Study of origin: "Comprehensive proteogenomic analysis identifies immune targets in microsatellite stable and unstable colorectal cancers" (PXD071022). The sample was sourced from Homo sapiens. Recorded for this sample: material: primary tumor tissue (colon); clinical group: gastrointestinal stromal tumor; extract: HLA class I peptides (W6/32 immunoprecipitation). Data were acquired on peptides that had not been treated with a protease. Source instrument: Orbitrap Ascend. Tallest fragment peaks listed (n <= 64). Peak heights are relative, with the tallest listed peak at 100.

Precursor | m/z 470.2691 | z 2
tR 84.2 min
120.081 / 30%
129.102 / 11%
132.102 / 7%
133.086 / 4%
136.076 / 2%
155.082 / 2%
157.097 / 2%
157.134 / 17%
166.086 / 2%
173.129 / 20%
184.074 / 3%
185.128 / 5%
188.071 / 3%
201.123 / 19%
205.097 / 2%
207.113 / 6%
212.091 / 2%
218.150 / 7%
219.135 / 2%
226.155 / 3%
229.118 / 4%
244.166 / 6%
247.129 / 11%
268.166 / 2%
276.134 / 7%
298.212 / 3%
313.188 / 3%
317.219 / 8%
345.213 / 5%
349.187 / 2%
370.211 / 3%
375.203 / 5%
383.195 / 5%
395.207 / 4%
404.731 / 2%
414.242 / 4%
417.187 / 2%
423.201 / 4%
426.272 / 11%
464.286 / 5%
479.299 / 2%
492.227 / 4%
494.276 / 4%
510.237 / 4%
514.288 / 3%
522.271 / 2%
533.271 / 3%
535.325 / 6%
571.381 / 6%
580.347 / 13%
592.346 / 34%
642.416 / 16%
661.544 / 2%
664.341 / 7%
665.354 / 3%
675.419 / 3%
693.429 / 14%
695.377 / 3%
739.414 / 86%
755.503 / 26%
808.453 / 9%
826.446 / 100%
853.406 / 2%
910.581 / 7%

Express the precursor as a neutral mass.
It comes to 938.524 Da, via (m/z − 1.00728) × 2.

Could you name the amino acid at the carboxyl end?
That is lysine (K).

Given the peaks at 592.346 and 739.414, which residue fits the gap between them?
It works out to 147.068, which fits phenylalanine (F) (residue mass 147.068).

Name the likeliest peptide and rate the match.
ISFGAFVAK, 99%

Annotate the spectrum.
120.081 [immonium F], 129.102 [y1-H2O], 173.129 [a2], 201.123 [b2], 205.097 [FG internal], 218.150 [y2], 268.166 [y5(2+)], 276.134 [FGA internal], 317.219 [y3], 370.211 [y7(2+)], 375.203 [GAFV internal], 423.201 [FGAF internal], 464.286 [y4], 535.325 [y5], 592.346 [y6], 739.414 [y7], 826.446 [y8]
Probably co-isolated: AIIAILTPK, charge 2, m/z 470.32; its peaks: 185.128 [b2], 244.166 [y2], 298.212 [b3], 345.213 [y3], 571.381 [y5], 642.416 [y6], 755.503 [y7]